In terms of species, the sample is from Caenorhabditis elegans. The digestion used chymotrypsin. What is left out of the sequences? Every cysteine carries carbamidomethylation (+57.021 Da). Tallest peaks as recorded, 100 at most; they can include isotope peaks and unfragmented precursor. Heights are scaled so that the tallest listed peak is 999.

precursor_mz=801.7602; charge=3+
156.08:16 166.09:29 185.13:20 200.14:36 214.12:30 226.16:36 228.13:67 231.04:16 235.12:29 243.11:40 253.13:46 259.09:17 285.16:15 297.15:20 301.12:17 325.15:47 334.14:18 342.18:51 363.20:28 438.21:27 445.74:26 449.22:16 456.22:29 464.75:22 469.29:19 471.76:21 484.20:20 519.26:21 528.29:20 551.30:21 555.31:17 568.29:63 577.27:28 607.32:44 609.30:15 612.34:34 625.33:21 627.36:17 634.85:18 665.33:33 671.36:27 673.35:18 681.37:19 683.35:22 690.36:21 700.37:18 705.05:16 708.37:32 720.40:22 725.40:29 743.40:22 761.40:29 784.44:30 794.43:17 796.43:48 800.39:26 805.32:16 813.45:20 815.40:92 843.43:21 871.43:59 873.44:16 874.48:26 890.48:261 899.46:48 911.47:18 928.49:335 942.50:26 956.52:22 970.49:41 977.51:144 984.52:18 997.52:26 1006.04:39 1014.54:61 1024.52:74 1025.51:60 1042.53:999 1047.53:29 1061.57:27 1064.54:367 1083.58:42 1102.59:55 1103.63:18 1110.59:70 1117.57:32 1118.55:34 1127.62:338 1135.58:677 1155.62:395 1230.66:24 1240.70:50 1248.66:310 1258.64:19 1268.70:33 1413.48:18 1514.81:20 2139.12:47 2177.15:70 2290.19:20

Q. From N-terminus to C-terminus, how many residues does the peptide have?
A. 22 residues long.

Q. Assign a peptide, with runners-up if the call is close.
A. INSGRITADNIIASSPKRDEVF 99%

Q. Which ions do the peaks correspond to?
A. 166.09 = y1, 185.13 = int(IA), 200.14 = a2, 226.16 = int(PK), 228.13 = b2, 297.15 = b3-H2O, 301.12 = int(ADN), 363.20 = b7-NH3^2+, 445.74 = y7^2+, 464.75 = b9^2+, 528.29 = b5, 568.29 = y10^2+, 634.85 = b12^2+, 665.33 = y5, 681.37 = y12^2+, 725.40 = b7-NH3, 796.43 = b8-NH3, 813.45 = b8, 890.48 = y7, 911.47 = b9-NH3, 928.49 = b9, 977.51 = y8, 1014.54 = a10, 1024.52 = b10-H2O, 1025.51 = b10-NH3, 1042.53 = b10, 1064.54 = y9, 1110.59 = b21-H2O^2+, 1117.57 = y10-H2O, 1118.55 = y10-NH3, 1127.62 = a11, 1135.58 = y10, 1155.62 = b11, 1230.66 = y11-H2O, 1240.70 = a12, 1248.66 = y11, 1268.70 = b12, 2139.12 = b20, 2290.19 = y21

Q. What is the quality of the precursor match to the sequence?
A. The calculated m/z is 801.7591, so the error is +1.4 ppm.

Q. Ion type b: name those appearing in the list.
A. b2, b5, b8, b9, b10, b11, b12 and b20.

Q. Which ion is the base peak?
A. m/z 1042.53 is due to b10, that is, the first 10 residues (INSGRITADN), charge 1+.

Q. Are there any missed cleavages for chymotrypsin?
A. Count: 0.